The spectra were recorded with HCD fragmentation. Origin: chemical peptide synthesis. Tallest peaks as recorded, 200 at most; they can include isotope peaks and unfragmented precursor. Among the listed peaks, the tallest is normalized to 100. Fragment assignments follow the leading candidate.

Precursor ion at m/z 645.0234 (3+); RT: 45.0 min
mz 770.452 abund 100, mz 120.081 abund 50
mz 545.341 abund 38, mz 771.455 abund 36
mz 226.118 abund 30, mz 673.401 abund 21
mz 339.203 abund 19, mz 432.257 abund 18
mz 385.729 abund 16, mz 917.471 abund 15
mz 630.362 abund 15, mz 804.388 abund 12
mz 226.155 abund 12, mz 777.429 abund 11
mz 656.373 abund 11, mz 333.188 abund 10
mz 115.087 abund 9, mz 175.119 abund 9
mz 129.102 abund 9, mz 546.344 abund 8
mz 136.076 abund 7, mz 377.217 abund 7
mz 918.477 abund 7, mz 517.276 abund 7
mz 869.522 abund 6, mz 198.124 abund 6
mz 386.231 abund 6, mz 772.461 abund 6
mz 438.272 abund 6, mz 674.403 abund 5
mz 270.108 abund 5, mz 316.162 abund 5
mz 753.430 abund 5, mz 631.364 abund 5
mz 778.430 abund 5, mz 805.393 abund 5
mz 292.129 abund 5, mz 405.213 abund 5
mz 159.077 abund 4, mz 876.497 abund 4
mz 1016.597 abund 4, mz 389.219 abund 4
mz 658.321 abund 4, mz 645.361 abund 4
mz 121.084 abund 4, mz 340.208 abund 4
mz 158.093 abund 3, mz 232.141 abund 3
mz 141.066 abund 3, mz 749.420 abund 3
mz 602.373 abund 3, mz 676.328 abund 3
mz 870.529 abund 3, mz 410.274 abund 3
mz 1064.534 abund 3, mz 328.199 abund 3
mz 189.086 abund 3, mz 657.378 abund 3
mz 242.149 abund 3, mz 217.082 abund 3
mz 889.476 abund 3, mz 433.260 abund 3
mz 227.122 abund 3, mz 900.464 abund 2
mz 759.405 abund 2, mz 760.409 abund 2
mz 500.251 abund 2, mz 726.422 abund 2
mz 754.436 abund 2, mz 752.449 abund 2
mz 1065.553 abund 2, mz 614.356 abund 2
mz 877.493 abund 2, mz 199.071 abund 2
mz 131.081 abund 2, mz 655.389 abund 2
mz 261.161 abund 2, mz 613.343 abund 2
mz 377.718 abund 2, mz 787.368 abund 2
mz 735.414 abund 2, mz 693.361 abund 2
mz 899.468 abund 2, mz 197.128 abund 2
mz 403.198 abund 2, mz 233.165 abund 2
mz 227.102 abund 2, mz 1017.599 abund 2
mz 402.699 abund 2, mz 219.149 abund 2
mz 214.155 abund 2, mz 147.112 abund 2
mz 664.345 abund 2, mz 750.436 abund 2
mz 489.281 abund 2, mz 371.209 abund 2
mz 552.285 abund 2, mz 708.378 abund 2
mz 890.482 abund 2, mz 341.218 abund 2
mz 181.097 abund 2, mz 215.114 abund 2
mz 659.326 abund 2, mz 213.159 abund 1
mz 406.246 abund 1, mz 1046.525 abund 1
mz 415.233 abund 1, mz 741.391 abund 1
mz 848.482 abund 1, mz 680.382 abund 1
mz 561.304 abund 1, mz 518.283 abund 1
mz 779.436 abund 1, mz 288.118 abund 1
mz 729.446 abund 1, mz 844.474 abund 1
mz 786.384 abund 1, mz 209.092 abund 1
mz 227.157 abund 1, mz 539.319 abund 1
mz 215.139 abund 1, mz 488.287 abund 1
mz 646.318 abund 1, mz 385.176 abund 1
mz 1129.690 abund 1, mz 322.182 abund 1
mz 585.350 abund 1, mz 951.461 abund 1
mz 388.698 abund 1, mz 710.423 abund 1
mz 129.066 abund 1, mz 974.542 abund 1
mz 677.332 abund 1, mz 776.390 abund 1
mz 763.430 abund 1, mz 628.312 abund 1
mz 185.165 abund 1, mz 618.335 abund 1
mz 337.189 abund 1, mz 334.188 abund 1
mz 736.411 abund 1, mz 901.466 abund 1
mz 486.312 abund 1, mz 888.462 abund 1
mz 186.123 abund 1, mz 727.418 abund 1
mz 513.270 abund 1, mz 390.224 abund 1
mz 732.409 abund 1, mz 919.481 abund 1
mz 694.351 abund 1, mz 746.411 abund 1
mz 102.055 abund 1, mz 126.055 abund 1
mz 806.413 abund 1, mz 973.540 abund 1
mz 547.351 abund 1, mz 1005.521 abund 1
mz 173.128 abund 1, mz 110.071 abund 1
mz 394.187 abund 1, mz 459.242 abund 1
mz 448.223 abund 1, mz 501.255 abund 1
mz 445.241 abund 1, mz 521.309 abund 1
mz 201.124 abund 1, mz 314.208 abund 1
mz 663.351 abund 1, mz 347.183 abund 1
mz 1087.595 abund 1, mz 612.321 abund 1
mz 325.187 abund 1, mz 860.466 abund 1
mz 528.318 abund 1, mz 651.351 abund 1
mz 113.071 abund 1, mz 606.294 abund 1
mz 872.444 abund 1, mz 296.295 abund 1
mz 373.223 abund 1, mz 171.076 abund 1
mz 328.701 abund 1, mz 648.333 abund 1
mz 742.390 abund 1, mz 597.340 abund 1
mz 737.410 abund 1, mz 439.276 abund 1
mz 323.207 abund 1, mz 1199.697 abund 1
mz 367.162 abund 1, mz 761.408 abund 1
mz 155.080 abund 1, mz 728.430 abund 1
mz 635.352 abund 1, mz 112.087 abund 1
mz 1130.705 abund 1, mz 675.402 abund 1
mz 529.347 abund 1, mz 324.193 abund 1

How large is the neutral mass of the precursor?
By the relation M = (m/z − 1.00728) × 3, M is 1932.048 Da.

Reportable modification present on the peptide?
The answer is no.

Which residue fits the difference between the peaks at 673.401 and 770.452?
The match is proline (P): gap 97.051, residue mass 97.053.

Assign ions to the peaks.
175.12	y_1
232.14	y_2
333.19	y_3
432.26	y_4
545.34	y_5
673.40	y_6
770.45	y_7
385.73	y_7++
869.52	y_8
1016.60	y_9
159.08	b_2
288.12	b_3
385.18	b_4
513.27	b_5
676.33	b_6
804.39	b_7
402.70	b_7++
917.47	b_8
459.24	b_8++
1064.53	b_9
158.09	y_1-NH3
215.11	y_2-NH3
316.16	y_3-NH3
415.23	y_4-NH3
528.32	y_5-NH3
655.39	y_6-H2O
656.37	y_6-NH3
328.20	y_6-H2O++
752.45	y_7-H2O
753.43	y_7-NH3
377.22	y_7-NH3++
141.07	b_2-H2O
270.11	b_3-H2O
367.16	b_4-H2O
658.32	b_6-H2O
786.38	b_7-H2O
787.37	b_7-NH3
394.19	b_7-NH3++
899.47	b_8-H2O
1046.53	b_9-H2O
131.08	a_2
648.33	a_6
776.39	a_7
889.48	a_8
173.13	internal VT-CO
185.17	internal LV-CO
189.09	internal SE-CO
197.13	internal VP
198.12	internal PQ-CO
199.07	internal SE-H2O
201.12	internal VT
209.09	internal EP-H2O
213.16	internal LV
214.16	internal QL-CO
217.08	internal SE
226.12	internal PQ
226.16	internal PK
227.10	internal EP
233.17	internal LF-CO
242.15	internal QL
261.16	internal LF
292.13	internal YQ
314.21	internal LVT
325.19	internal VPQ
339.20	internal PQL
341.22	internal QLV
389.22	internal PKY
405.21	internal YQL
438.27	internal VPQL
488.29	internal QLFV
517.28	internal PKYQ
539.32	internal PQLVT
552.29	internal YQLF
630.36	internal PKYQL
777.43	internal PKYQLF
102.06	imm. E
112.09	imm. R-NH3
120.08	imm. F
136.08	imm. Y
121.08	imm. F isotope
227.12	internal PQ isotope
227.16	internal PK isotope
328.70	y_6-H2O++ isotope
334.19	y_3 isotope
340.21	internal PQL isotope
377.72	y_7-NH3++ isotope
386.23	y_7++ isotope
390.22	internal PKY isotope
403.20	b_7++ isotope
433.26	y_4 isotope
439.28	internal VPQL isotope
518.28	internal PKYQ isotope
546.34	y_5 isotope
547.35	y_5 2nd isotope
631.36	internal PKYQL isotope
657.38	y_6-NH3 isotope
659.33	b_6-H2O isotope
674.40	y_6 isotope
675.40	y_6 2nd isotope
677.33	b_6 isotope
754.44	y_7-NH3 isotope
771.46	y_7 isotope
772.46	y_7 2nd isotope
778.43	internal PKYQLF isotope
779.44	internal PKYQLF 2nd isotope
805.39	b_7 isotope
870.53	y_8 isotope
890.48	a_8 isotope
918.48	b_8 isotope
919.48	b_8 2nd isotope
1017.60	y_9 isotope

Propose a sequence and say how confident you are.
ASEPKYQLFVPQLVTGR
Posterior probability: 99%

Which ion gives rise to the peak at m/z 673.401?
Ion: y_6. m/z: 673.401. Corresponds to the last 6 residues (QLVTGR), charge 1+.